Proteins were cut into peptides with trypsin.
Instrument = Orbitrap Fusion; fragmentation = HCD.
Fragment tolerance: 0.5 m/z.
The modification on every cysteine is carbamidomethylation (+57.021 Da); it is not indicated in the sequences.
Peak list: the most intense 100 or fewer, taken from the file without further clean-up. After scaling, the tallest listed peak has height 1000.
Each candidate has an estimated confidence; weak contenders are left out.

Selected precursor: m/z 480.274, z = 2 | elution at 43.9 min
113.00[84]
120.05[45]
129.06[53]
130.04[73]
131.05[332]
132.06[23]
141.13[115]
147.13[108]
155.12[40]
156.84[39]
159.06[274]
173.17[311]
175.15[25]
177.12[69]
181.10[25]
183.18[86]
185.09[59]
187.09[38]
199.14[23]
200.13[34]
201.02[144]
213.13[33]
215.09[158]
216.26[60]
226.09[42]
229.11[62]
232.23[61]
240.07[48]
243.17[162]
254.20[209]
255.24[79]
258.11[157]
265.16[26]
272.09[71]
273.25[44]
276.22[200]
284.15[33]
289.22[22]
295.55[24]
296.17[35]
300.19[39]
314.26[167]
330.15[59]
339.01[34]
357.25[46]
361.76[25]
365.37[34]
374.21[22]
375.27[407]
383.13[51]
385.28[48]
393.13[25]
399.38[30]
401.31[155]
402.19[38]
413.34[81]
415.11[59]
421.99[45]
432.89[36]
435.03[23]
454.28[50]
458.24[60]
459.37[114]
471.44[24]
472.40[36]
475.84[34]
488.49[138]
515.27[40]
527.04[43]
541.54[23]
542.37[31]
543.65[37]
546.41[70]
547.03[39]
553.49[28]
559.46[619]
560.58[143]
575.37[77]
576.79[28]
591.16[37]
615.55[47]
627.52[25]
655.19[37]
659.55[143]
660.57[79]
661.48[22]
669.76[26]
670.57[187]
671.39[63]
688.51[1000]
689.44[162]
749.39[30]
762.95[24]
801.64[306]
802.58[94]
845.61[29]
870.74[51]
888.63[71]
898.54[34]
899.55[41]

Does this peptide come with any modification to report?
Negative.

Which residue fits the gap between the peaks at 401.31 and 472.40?
The step is 71.09; alanine (A) has residue mass 71.04 and matches it.

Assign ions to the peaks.
y(1) +K 147.13
y(2) +E 276.22
y(3) +V 375.27
y(4) +I 488.49
y(5) +A 559.46
y(6) +E 688.51
y(7) +I 801.64
y(8) +S 888.63
b(2) +AS 159.06
b(4) +IE 401.31
b(5) +A 472.40
y(2)-H2O 258.11
y(6)-H2O 670.57
b(2)-H2O 141.13
b(3)-H2O 254.20
b(5)-H2O 454.28
a(2) 131.05
b(4) iso1 402.19
y(5) iso1 560.58
y(6) iso1 689.44
y(7) iso1 802.58

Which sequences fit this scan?
ASIEAIVEK - 99%

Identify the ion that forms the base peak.
The peak at m/z 688.51 is y(6): the last 6 residues (EAIVEK), charge 1+.